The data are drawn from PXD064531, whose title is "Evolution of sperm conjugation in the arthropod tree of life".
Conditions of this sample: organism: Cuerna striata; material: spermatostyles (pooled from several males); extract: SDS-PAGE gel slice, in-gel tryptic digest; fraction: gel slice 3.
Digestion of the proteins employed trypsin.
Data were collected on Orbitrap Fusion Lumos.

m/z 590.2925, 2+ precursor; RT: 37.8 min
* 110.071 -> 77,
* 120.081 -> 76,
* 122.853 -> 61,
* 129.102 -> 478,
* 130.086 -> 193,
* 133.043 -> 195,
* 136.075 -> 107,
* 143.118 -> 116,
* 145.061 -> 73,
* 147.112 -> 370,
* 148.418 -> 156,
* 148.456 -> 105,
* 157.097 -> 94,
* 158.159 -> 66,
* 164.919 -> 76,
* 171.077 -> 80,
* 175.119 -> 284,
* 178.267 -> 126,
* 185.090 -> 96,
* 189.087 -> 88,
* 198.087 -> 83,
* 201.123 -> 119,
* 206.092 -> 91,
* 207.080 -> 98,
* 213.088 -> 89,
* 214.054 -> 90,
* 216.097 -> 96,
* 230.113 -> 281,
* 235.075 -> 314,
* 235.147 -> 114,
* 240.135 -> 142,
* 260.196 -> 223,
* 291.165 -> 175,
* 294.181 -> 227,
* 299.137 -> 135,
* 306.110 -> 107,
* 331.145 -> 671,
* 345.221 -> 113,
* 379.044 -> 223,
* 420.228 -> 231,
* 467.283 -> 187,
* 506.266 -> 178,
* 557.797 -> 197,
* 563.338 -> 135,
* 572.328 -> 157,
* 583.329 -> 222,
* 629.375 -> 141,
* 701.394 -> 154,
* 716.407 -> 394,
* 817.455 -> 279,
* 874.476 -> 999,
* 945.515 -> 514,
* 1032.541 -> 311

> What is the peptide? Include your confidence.
M(ox)SAGTSANVGIR (confidence 0.99)

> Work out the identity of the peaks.
  175.119 y1 +R
  345.221 y3 +GI
  629.375 y6 +ANV
  716.407 y7 +S
  817.455 y8 +T
  874.476 y9 +G
  945.515 y10 +A
  1032.541 y11 +S
  235.075 b2 +M(ox)S
  306.110 b3 +A
  171.077 b2-CH4SO
  299.137 b4-CH4SO
  207.080 a2
  198.087 internal SAG-H2O
  216.097 internal SAG
  230.113 internal AGT

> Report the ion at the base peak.
The ion observed at m/z 874.476 is y9. It represents the last 9 residues (GTSANVGIR), charge 1+.